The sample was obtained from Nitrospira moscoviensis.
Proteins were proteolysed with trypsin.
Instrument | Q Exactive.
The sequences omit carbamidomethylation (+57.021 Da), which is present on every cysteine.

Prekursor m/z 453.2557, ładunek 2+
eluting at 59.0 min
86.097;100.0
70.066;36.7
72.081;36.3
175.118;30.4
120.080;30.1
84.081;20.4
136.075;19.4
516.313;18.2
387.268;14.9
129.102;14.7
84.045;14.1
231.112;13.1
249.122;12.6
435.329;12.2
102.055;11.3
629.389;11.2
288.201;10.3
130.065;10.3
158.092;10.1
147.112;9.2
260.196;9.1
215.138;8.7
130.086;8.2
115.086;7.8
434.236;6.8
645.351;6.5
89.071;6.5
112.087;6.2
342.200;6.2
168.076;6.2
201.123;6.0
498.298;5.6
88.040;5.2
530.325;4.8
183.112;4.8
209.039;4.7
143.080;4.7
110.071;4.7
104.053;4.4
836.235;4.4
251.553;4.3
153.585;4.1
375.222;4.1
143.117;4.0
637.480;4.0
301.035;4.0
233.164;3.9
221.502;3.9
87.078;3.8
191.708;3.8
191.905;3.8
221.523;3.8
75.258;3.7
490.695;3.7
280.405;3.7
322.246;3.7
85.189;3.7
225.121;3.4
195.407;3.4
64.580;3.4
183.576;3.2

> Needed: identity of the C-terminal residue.
Arginine, symbol R.

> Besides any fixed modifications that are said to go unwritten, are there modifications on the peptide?
Nope.

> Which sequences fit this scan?
EFLEVLR
ID confidence: 0.98

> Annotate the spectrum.
72.081 (immonium V), 84.045 (immonium E-H2O), 86.097 (immonium L/I), 102.055 (a1+), 112.087 (immonium R-NH3), 120.080 (immonium F), 158.092 (y1-NH3+), 175.118 (y1+), 249.122 (a2+), 288.201 (y2+), 342.200 (int. LEV), 387.268 (y3+), 498.298 (y4-H2O+), 516.313 (y4+), 629.389 (y5+)

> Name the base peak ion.
m/z 86.097 represents immonium L/I, namely the immonium ion of leucine or isoleucine.

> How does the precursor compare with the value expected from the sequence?
Taking 453.2582 as the calculated m/z, the error equals -5.5 ppm.

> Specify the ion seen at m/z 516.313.
m/z 516.313 is identified as y4+, representing the last 4 residues (EVLR), charge 1+.